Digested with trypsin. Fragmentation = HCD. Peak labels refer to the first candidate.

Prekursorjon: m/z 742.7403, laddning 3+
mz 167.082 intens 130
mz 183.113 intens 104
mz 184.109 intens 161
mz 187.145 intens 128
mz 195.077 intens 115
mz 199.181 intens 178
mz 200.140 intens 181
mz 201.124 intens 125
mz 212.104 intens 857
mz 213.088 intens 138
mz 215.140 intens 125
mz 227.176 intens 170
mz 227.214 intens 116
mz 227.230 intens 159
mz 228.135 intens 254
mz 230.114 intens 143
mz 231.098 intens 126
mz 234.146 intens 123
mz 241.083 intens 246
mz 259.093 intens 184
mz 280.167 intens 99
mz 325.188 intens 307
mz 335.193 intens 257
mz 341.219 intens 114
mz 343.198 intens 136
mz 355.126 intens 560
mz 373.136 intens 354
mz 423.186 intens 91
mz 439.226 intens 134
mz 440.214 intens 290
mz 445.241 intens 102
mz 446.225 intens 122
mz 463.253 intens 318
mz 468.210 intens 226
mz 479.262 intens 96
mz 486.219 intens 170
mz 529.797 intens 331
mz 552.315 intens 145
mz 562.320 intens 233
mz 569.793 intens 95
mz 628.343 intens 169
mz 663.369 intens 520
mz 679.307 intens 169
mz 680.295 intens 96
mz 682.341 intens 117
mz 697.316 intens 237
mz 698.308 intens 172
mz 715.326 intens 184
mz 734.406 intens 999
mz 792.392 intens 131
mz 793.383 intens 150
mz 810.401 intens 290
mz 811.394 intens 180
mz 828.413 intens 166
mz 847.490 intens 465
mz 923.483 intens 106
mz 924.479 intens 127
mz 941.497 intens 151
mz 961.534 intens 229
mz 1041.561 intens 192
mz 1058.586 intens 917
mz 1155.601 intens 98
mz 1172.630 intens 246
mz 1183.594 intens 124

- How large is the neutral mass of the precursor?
  From (m/z − 1.00728) × 3 we get 2225.199 Da.

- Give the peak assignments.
  - int. TV-H2O, 183.113
- int. NP-CO, 184.109
- int. TI-CO, 187.145
- int. IL-CO, 199.181
- int. NI-CO, 200.140
- int. TV, 201.124
- int. NP, 212.104
- int. TI, 215.140
- int. IL, 227.176
- int. NI, 228.135
- int. QT, 230.114
- a2+, 231.098
- y2+, 234.146
- b2-H2O+, 241.083
- b2+, 259.093
- int. INP, 325.188
- y3+, 335.193
- int. LIN, 341.219
- int. IQT, 343.198
- b3-H2O+, 355.126
- b3+, 373.136
- y4-H2O+, 445.241
- y4-NH3+, 446.225
- y4+, 463.253
- b4-H2O+, 468.210
- b4+, 486.219
- y10++, 529.797
- y5+, 562.320
- y6+, 663.369
- b6-H2O+, 697.316
- b6+, 715.326
- y7+, 734.406
- b7-H2O+, 810.401
- b7+, 828.413
- y8+, 847.490
- b8-H2O+, 923.483
- b8+, 941.497
- y9+, 961.534
- y10-NH3+, 1041.561
- y10+, 1058.586
- y11-NH3+, 1155.601
- y11+, 1172.630

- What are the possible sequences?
  EENIQTILINPNIATVQTSK
Match confidence: 99%

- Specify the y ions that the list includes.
  y2, y3, y4, y5, y6, y7, y8, y9, y10 and y11.